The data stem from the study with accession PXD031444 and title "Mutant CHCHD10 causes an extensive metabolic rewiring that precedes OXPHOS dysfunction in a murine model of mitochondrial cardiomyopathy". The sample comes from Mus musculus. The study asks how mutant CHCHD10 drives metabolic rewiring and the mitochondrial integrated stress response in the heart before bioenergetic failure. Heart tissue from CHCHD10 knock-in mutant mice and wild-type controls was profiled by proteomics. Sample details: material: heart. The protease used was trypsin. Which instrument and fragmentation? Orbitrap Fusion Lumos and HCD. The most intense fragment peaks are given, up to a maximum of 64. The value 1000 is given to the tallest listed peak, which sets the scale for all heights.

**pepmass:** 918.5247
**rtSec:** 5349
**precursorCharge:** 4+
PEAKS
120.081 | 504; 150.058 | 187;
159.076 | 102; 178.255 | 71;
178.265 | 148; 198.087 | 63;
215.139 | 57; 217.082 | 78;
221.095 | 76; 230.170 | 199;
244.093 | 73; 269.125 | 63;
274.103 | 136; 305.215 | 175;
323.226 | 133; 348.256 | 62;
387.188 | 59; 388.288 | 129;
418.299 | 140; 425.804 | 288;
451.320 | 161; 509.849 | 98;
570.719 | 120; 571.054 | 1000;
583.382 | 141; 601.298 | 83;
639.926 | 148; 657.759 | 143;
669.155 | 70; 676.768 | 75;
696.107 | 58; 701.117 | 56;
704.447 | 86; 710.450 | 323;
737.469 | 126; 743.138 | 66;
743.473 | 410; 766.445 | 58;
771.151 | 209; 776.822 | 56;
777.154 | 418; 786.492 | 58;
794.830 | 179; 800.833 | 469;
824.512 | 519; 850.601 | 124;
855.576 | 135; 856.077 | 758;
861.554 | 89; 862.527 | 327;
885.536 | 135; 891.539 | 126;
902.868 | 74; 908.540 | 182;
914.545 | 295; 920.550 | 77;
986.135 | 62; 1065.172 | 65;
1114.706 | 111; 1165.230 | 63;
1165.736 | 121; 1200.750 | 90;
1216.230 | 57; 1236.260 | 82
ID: [+304.2071]-LK[+304.2071]PAFIK[+304.2071]PYGTVTAANSSFLTDGASAM
Posterior probability: 90%
Lower-ranked matches: n/a
PTMs: a TMTpro tag on the N-terminus, a TMTpro tag on K2 and a TMTpro tag on K7 | Error: +11.8 ppm | Explained intensity: 71% | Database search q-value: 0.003 | Taxon: Mus musculus | Cleavage: one end was not made by the enzyme | Order taken from the database: P3-A4, P8-Y9, F19-S25
Fragment assignments:
150.058: y1
221.095: y2
418.299: b1
850.601: b2
425.804: b2++
509.849: b4++
583.382: b5++
639.926: b6++
856.077: b7++
571.054: b7+++
986.135: b9++
657.759: b9+++
676.768: b10+++
1065.172: b11++
710.450: b11+++
1114.706: b12++
743.473: b12+++
1165.230: b13++
777.154: b13+++
1200.750: b14++
800.833: b14+++
1236.260: b15++
824.512: b15+++
862.527: b16+++
891.539: b17+++
920.550: b18+++
159.076: internal GT
215.139: internal LT
217.082: internal TD
244.093: internal DGA
274.103: internal TDG
387.188: internal LTDG
861.554: internal PAFIK[+304.2071]
120.081: imm F
305.215: tag ion
1165.736: b13++ 13C